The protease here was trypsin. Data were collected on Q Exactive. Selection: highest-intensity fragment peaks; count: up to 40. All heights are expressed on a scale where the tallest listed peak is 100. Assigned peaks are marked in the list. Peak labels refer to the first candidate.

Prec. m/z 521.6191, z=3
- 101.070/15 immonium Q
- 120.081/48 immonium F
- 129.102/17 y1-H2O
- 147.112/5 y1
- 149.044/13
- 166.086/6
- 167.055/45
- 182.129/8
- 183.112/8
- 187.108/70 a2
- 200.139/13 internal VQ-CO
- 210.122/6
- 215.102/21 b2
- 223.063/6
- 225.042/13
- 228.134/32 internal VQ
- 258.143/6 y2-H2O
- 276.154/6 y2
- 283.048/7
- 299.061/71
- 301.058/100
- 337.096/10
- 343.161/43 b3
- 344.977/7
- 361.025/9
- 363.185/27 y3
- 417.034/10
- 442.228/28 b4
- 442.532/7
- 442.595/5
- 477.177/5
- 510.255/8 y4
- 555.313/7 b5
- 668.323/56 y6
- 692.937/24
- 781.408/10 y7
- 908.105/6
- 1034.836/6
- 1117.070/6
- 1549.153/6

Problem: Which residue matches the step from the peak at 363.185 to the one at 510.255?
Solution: A residue mass of 147.068, that of phenylalanine (F), matches the observed gap of 147.070.

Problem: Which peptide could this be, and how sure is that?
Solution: DVQVLNLLGTFSEK
ID confidence: high, 99%

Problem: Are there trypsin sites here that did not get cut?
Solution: Zero missed sites.

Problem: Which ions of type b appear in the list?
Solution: b2, b3, b4 and b5.

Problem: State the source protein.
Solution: Uncharacterized protein (HMPREF9195_00387, A0AA87NRP8, Treponema medium), residues 107 to 120.